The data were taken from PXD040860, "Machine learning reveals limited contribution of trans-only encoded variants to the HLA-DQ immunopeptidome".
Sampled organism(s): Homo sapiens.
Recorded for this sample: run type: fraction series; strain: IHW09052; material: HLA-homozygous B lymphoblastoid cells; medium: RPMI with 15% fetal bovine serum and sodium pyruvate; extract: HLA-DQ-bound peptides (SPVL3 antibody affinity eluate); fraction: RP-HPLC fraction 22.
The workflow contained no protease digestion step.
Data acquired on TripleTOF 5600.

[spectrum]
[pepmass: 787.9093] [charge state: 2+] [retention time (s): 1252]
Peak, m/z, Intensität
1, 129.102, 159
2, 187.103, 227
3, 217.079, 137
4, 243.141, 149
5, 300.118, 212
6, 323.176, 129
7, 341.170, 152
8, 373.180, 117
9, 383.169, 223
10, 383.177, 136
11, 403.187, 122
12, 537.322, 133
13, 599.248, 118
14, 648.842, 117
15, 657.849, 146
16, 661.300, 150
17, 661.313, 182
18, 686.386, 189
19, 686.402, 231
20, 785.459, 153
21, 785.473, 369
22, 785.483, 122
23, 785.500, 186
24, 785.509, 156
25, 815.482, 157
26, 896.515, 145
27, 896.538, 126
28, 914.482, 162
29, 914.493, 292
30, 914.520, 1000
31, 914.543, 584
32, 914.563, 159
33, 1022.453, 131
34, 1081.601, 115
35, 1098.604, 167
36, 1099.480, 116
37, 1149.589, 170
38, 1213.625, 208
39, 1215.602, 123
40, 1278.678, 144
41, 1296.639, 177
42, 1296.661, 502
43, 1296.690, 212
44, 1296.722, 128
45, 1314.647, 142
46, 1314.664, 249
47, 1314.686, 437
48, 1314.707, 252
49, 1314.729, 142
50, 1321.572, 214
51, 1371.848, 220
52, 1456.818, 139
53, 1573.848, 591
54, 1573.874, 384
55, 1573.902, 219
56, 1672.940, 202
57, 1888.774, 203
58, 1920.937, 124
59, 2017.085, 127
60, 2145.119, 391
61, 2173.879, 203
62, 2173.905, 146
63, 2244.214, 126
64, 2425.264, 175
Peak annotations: y6 = 661.300 | b6 = 686.402 | b7 = 785.473 | b8 = 914.520 | b10 = 1098.604 | b11 = 1213.625 | b12 = 1314.686 | b12(2+) = 657.849 | b8-H2O = 896.515 | b12-H2O = 1296.661 | b12-H2O(2+) = 648.842 | PSD internal = 300.118
What it could be:
1. KTITLEVEPSDTIE | 90%
Formula: C68H115N15O27; Backbone bonds with an ion: 6 of 13; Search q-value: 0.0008